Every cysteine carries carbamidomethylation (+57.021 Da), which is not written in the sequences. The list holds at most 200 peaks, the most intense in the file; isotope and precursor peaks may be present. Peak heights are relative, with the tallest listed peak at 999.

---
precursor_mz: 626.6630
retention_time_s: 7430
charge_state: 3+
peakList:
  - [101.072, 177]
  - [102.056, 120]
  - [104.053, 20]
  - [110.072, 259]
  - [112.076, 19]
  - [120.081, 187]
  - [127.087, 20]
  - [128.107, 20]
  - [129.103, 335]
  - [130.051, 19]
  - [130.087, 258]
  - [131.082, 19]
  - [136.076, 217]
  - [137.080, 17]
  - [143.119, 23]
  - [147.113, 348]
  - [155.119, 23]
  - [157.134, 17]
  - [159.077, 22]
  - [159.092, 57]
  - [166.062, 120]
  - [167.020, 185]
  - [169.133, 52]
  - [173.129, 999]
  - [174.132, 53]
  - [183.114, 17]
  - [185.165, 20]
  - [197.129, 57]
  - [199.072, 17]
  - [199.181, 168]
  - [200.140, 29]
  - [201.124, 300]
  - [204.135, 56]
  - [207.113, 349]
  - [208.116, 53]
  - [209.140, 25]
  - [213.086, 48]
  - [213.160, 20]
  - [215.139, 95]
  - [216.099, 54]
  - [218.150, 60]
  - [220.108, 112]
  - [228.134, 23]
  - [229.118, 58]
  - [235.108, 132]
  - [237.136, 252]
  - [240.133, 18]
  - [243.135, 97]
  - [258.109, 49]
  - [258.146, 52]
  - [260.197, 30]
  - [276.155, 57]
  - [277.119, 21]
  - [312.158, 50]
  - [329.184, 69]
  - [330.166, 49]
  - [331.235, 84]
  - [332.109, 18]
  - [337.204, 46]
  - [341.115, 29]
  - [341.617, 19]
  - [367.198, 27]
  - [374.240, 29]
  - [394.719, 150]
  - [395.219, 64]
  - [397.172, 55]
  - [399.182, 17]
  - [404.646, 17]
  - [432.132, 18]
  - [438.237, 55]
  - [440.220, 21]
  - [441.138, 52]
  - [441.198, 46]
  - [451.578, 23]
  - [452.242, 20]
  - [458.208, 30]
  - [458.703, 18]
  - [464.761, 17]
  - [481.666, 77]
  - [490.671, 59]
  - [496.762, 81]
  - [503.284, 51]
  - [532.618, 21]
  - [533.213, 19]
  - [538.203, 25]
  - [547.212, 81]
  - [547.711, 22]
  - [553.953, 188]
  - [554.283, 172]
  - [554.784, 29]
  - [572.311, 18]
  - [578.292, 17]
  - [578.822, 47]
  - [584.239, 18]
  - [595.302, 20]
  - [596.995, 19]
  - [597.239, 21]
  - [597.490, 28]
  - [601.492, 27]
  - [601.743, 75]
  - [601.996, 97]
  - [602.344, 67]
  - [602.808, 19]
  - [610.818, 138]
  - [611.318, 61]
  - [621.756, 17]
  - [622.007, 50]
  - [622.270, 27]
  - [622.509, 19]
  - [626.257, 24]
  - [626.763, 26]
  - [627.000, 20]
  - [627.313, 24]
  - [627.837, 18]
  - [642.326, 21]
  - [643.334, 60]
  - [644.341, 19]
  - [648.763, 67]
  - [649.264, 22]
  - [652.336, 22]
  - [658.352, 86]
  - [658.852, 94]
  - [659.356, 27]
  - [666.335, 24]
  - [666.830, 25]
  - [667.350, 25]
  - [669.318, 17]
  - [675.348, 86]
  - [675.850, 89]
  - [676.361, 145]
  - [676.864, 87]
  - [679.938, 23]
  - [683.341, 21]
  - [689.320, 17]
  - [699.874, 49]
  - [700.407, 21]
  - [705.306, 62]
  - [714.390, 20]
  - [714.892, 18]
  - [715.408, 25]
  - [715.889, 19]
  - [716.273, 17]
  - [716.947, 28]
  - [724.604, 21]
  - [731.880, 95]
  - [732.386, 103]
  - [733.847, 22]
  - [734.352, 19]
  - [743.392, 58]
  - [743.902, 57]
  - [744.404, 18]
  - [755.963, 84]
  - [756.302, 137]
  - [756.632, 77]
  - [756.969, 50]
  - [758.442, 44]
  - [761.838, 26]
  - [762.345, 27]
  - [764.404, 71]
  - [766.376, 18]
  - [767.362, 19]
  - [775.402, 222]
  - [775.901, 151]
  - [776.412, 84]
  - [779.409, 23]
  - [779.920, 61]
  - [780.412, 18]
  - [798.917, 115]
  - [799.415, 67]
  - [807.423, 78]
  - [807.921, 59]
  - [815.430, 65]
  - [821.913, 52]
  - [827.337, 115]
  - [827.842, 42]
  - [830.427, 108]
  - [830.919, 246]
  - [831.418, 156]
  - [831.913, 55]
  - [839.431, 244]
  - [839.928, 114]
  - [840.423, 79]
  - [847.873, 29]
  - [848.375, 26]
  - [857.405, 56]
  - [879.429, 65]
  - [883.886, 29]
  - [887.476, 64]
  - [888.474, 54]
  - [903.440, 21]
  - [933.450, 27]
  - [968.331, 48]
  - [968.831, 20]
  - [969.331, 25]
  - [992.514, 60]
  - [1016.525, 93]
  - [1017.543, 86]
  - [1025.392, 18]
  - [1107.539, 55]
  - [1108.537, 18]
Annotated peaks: 147.113 is y1, 260.197 is y2, 374.240 is y3, 764.404 is y6, 879.429 is y7, 440.220 is y7^2, 992.514 is y8, 496.762 is y8^2, 1107.539 is y9, 610.818 is y10^2, 675.348 is y11^2, 731.880 is y12^2, 775.402 is y13^2, 839.431 is y14^2, 201.124 is b2, 329.184 is b3, 658.352 is b6, 129.103 is y1-H2O, 130.087 is y1-NH3, 700.407 is y6-CH4SO, 464.761 is y8-CH4SO^2, 578.822 is y10-CH4SO^2, 666.335 is y11-H2O^2, 666.830 is y11-NH3^2, 830.427 is y14-H2O^2, 830.919 is y14-NH3^2, 183.114 is b2-H2O, 312.158 is b3-NH3, 399.182 is b4-NH3, 173.129 is a2, 330.166 is internal SLE, 101.072 is Q immonium, 102.056 is E immonium, 104.053 is M immonium, 174.132 is a2+i, 611.318 is y10^2+i, 659.356 is b6+i, 675.850 is y11^2+i, 732.386 is y12^2+i, 775.901 is y13^2+i, 831.418 is y14-NH3^2+i, 831.913 is y14-NH3^2+2i, 839.928 is y14^2+i, 840.423 is y14^2+2i, 1108.537 is y9+i
Plausible peptides:
1. TVQSLEIDLDSM(ox)RNLK [0.99]
Modifications: oxidation on M12; Calculated monoisotopic mass: 1876.9564 Da; Matched intensity: 40%; Cleavages seen: 12 of 15; Source protein: Keratin, type I cytoskeletal 18 (KRT18, P05783); Residues: 302-317; Taxon: Homo sapiens

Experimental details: The sample was prepared from Homo sapiens. Recorded for this sample: material: colorectal tissue, microdissected cells (FFPE); clinical group: normal mucosa. Protease: trypsin. Peptides were fragmented with HCD.